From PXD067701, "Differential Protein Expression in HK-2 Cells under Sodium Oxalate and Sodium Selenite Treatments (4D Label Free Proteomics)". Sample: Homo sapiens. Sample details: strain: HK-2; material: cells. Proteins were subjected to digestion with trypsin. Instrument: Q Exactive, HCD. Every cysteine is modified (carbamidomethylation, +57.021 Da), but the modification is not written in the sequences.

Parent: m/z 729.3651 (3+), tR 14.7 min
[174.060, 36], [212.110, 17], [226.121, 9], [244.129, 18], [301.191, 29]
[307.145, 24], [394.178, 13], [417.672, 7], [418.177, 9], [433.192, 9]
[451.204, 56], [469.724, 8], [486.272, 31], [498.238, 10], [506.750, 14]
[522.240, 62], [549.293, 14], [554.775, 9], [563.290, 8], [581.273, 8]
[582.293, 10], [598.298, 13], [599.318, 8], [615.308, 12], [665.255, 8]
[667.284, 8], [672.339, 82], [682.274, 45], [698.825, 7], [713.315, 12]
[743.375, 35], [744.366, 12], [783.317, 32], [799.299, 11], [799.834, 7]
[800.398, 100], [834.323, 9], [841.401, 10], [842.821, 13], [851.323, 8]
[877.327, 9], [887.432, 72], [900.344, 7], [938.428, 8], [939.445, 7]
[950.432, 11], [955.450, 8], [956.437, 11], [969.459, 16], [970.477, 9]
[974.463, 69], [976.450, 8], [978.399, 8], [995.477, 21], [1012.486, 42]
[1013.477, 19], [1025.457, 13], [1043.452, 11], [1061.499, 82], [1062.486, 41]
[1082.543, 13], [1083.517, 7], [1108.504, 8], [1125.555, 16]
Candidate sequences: {"KDPSK(+43.01)NQGGGLSSSGAGEGQGPK": "strong"}
PTMs: carbamylation on K5 | Chemical formula: C87H144N30O36 | Precursor error: +17.1 ppm | Explained intensity: 58% | Backbone bonds with an ion: 13 of 22 | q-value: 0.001 | Protein: Bifunctional glutamate/proline--tRNA ligase (EPRS1, P07814) | Location: 987-1009 | Taxon: Homo sapiens | Precursor neutral mass: 2185.073 Da
Explained peaks: y9 800.40 | y7 672.34 | y12 1061.50 | y10 887.43 | y11 974.46 | y12-18^2 522.24 | b10 1012.49 | y8 743.38 | y5 486.27 | y3 301.19 | b10-17 995.48 | b2 244.13 | b11 1125.56 | b10^2 506.75 | b12-17^2 598.30 | y6 615.31 | y11-18 956.44 | b10-17^2 498.24 | b5-17 582.29 | b2-18 226.12 | b11-17^2 554.78 | b9-17 938.43 | b9 955.45 | b9-17^2 469.72 | b11^2 563.29 | b5 599.32